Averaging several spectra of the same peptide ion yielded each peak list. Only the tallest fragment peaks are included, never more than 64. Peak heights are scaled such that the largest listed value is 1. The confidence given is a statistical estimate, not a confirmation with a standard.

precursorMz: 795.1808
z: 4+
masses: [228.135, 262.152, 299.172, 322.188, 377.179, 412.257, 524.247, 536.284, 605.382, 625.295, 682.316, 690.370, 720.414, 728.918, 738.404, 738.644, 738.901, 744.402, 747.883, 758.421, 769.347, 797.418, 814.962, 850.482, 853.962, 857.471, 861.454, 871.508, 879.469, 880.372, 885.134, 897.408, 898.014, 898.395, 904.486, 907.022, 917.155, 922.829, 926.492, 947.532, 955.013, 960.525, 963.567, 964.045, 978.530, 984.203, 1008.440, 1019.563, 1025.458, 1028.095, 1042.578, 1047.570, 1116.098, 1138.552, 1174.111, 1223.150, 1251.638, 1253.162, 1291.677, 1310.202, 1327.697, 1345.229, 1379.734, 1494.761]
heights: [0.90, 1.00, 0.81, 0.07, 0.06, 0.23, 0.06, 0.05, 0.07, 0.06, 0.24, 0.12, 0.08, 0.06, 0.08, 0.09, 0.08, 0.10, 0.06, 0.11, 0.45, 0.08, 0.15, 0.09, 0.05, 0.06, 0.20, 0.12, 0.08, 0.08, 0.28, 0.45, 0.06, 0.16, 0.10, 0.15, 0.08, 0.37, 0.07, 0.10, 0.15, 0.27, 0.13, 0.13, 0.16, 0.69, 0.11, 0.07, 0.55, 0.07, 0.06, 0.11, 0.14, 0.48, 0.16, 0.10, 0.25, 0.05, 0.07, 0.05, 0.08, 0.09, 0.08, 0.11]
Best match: NIAIIAHVDHGKTTLVDKLLQQSGTFDSR, 0.99
Molecular formula: C139H229N41O44
Intensity explained: 80%
Bonds covered: 24 of 28
Order not fixed by the main ion series: N1-I2, V8-D9, G11-K12, S28-R29
Explained peaks: 228.135 [b_2]; 262.152 [y_2]; 299.172 [b_3]; 322.188 [internal IAH]; 377.179 [y_3]; 412.257 [b_4]; 524.247 [y_4]; 625.295 [y_5]; 682.316 [y_6]; 690.370 [y_12++]; 738.404 [y_27++++]; 738.644 [y_27++++ M+1]; 738.901 [y_27++++ M+2]; 744.402 [y_20+++]; 747.883 [y_13++]; 769.347 [y_7]; 797.418 [y_14++]; 853.962 [y_15++]; 861.454 [y_23+++]; 880.372 [y_8-NH3]; 885.134 [y_24+++]; 897.408 [y_8]; 904.486 [y_16++]; 922.829 [y_25+++]; 947.532 [b_9]; 955.013 [y_17++]; 960.525 [y_26+++]; 964.045 [b_18++]; 984.203 [y_27+++]; 1008.440 [y_9-NH3]; 1025.458 [y_9]; 1047.570 [y_19++]; 1116.098 [y_20++]; 1138.552 [y_10]; 1223.150 [y_22++]; 1251.638 [y_11]; 1291.677 [y_23++]; 1379.734 [y_12]; 1494.761 [y_13]

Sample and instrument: Origin (species): Escherichia coli. The data were collected using HCD fragmentation.